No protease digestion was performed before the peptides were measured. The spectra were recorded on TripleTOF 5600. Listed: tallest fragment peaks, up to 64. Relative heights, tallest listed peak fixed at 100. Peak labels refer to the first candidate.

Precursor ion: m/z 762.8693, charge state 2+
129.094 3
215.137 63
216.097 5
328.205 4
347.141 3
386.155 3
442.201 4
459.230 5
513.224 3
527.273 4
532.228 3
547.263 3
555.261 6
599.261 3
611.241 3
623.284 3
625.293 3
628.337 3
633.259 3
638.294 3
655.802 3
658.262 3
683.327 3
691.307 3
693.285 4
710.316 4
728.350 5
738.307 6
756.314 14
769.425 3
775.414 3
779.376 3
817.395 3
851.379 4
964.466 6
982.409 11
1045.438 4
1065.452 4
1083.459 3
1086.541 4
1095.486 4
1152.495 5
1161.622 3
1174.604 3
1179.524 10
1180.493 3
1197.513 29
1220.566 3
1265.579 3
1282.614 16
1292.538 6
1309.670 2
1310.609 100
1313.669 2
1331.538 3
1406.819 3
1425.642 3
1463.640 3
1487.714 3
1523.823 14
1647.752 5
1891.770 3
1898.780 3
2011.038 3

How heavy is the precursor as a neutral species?
M = (m/z − 1.00728) × 2 = 1523.724 Da.

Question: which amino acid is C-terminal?
It is valine (V).

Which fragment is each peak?
215.137 y_2; 216.097 b_2; 347.141 b_3; 442.201 PETN internal; 532.228 b_5; 599.261 b_11++; 655.802 b_12++; 710.316 y_13-H2O++; 738.307 b_7-H2O; 756.314 b_7; 769.425 y_7; 982.409 b_9; 1065.452 b_10-H2O; 1083.459 b_10; 1179.524 b_11-H2O; 1180.493 b_11-NH3; 1197.513 b_11; 1282.614 a_12; 1292.538 b_12-H2O; 1309.670 y_12; 1310.609 b_12

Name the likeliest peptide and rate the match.
SQMNASHPETNLPV
Certainty: 0.99

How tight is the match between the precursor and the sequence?
m/z (calc) = 762.8592; error = +13.2 ppm.